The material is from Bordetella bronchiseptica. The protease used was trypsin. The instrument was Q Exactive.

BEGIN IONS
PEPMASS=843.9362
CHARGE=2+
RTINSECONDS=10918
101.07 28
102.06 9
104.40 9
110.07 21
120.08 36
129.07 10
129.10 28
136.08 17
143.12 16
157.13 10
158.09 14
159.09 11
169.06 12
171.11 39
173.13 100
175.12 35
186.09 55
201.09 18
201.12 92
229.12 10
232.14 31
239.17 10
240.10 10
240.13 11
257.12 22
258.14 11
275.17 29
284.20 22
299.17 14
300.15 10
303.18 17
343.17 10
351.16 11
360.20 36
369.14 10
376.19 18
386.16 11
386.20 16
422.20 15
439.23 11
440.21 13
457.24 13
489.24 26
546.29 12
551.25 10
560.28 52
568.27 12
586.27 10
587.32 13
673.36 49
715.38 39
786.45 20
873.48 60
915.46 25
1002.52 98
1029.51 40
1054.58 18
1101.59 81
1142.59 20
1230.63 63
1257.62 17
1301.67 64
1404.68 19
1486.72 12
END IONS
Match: SLGQAEVESILAEQGR
Match confidence: almost certain, 99%
PTMs: none | Molecular formula: C70H119N21O27 | Theoretical neutral mass: 1685.8584 Da | Error: -0.3 ppm | Cleavages seen: 14 of 15 | Protein match: 33 kDa chaperonin (hslO, A0ABR4RIK2) | Neutral mass: 1685.858 Da | Residues whose order the peaks leave open: S1-L2
Ion assignments:
173.13	a2
1002.52	y9
201.12	b2
1101.59	y10
1301.67	y12
1230.63	y11
873.48	y8
186.09	internal GQ
560.28	y5
673.36	y6
171.11	internal LG
360.20	y3
175.12	y1
232.14	y2
101.07	imm Q
489.24	y4
257.12	internal GQA
786.45	y7
201.09	internal AE
386.20	b4
143.12	internal LG-CO
299.17	internal LGQ
158.09	y1-NH3
440.21	b5-NH3
457.24	b5
568.27	b6-H2O
439.23	b5-H2O
386.16	internal GQAE
240.13	b3-H2O
258.14	b3
229.12	internal EV
300.15	internal AEV
102.06	imm E